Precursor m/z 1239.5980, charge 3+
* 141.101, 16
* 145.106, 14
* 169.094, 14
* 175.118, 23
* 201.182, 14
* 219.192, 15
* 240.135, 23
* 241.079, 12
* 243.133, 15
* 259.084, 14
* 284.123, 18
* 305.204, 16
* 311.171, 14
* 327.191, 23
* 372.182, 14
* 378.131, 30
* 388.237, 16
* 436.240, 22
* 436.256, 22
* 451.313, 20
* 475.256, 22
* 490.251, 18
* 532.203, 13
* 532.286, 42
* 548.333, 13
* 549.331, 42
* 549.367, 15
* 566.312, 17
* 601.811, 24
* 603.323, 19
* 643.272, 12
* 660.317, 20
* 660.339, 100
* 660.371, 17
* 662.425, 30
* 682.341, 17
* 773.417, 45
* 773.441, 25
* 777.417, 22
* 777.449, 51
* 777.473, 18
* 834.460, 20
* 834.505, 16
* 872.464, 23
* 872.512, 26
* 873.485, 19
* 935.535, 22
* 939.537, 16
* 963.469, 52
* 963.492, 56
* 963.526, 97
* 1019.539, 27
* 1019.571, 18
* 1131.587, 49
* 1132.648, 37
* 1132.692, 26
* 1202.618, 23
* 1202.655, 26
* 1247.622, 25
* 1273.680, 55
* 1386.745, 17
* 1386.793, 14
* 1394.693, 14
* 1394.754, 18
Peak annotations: 175.118 [y1 +R], 388.237 [y4 +GGV], 475.256 [y5 +S], 532.286 [y6 +G], 603.323 [y7 +A], 660.339 [y8 +G], 773.417 [y9 +I], 1019.571 [y11 +FV], 1132.648 [y12 +L], 1394.754 [y14 +FD], 436.256 [b1 +[iTRAQ8plex]-M], 549.331 [b2 +L], 662.425 [b3 +I], 777.449 [b4 +D], 834.460 [b5 +G], 963.526 [b6 +E], 1131.587 [b8 +PA], 1202.655 [b9 +A], 1273.680 [b10 +A], 1386.745 [b11 +L], 963.469 [y19-H2O++], 240.135 [internal PAA], 243.133 [internal LE], 284.123 [internal GEP], 311.171 [internal PAAA], 378.131 [internal DFD]
Match: [iTRAQ8plex]-MLIDGEPAAALEEEATDFDFDLFVIGAGSGGVR
Match confidence: confident
Modified residues: an iTRAQ 8-plex tag on the N-terminus | Formula: C158[13C]7H254N39[15N]O55S | Calculated mass: 3715.8234 Da | Precursor mass error: -13.8 ppm | Share of listed intensity explained: 55%

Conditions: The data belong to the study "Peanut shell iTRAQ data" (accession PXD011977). Organism: Arachis hypogaea. The sample: run type: fraction series; material: shell; extract: high-pH reversed-phase peptide fraction; itraq channels: mixed treatment conditions. Digestion protease: trypsin. Instrument | TripleTOF 5600.